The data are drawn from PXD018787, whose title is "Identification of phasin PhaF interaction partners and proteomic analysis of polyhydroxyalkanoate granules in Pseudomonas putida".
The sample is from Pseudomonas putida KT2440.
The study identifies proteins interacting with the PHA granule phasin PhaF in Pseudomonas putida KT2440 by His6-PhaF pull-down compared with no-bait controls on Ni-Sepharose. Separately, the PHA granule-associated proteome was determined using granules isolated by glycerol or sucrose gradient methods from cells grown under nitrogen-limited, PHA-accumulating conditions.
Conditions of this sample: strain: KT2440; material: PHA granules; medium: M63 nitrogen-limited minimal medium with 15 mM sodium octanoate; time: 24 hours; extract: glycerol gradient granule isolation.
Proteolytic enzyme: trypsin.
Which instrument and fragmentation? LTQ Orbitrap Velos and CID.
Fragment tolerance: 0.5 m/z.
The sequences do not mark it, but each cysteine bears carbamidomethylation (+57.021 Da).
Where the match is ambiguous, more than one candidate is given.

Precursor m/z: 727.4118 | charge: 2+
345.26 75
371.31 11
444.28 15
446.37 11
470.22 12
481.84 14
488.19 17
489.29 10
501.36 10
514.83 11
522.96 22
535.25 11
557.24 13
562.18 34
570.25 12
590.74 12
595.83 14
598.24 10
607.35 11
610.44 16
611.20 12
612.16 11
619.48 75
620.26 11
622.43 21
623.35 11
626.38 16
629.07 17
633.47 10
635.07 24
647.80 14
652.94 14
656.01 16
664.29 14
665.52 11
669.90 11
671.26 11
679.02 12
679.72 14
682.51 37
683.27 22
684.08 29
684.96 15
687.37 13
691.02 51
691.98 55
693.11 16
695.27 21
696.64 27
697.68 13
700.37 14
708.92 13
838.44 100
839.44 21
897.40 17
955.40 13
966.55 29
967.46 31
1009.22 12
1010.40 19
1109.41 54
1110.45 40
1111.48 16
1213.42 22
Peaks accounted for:
m/z 345.26: y3 +PTK
m/z 444.28: y4 +V
m/z 557.24: y5 +I
m/z 838.44: y8 +PAI
m/z 966.55: y9 +K
m/z 562.18: y11++ +GV
m/z 619.48: y12++ +D
m/z 488.19: b5
m/z 897.40: b9
m/z 1010.40: b10 +I
m/z 1109.41: b11 +V
m/z 470.22: b5-H2O
m/z 598.24: b6-H2O
m/z 695.27: b7-H2O
m/z 839.44: y8 M+1
m/z 1110.45: b11 M+1
Sequence: TDDGVKPAIIVPTK [0.99]
Molecular formula: C65H112N16O21 | Matched intensity: 40% | Cleavages seen: 7 of 13 | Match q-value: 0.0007 | Source protein: Quinoprotein glucose dehydrogenase (gcd, Q88MX4) | Location: 499-512 | Precursor neutral mass: 1452.809 Da